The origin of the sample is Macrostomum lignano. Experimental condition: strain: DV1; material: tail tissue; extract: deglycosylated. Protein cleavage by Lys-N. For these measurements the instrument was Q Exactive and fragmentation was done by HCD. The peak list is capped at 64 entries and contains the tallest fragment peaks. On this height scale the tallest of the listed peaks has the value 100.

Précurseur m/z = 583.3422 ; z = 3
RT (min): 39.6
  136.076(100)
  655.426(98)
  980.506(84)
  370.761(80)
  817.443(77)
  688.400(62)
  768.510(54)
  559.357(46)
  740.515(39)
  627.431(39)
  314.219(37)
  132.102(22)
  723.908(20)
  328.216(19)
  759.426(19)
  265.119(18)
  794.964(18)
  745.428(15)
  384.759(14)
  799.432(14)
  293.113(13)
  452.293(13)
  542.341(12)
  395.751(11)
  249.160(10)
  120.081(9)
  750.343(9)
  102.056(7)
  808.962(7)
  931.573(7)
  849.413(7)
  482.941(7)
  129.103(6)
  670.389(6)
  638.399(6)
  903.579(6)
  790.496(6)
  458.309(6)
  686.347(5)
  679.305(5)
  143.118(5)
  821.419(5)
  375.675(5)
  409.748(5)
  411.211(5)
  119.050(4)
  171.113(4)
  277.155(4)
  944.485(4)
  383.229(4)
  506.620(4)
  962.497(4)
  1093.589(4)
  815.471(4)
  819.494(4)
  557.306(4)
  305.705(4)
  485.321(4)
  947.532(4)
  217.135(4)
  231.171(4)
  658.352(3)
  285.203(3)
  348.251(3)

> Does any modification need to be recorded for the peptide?
No reportable modification.

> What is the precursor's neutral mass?
Taking the proton mass 1.00728 off the m/z and then multiplying by 3 gives 1747.005 Da.

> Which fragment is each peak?
102.056 → imm. E
132.102 → y(1)
136.076 → imm. Y
143.118 → internal GL-CO
171.113 → internal GL
231.171 → y(2)
249.160 → internal IY-CO
265.119 → internal YE-CO
277.155 → internal IY
285.203 → b(2)
293.113 → internal YE
328.216 → b(6)^2
384.759 → b(7)^2
458.309 → y(4)
485.321 → b(4)
542.341 → b(5)
559.357 → y(5)
627.431 → a(6)
638.399 → b(6)-NH3
655.426 → b(6)
670.389 → y(6)-H2O
688.400 → y(6)
723.908 → b(12)^2
740.515 → a(7)
759.426 → b(13)^2
768.510 → b(7)
799.432 → y(7)-H2O
808.962 → b(14)^2
817.443 → y(7)
903.579 → a(8)
931.573 → b(8)
962.497 → y(8)-H2O
980.506 → y(8)
1093.589 → y(9)

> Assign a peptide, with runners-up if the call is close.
{"KRISGLIYEETRAVL": "99%"}

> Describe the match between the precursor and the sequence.
The calculated m/z equals 583.3403; accordingly, the error equals +3.2 ppm.

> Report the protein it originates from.
Histone H4 (A0A1I8JLE2), residues 38 to 52 (shared; other genes: 2).

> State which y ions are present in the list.
y1, y2, y4, y5, y6, y7, y8 and y9.

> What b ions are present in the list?
b2, b4, b5, b6, b7, b8, b12, b13 and b14.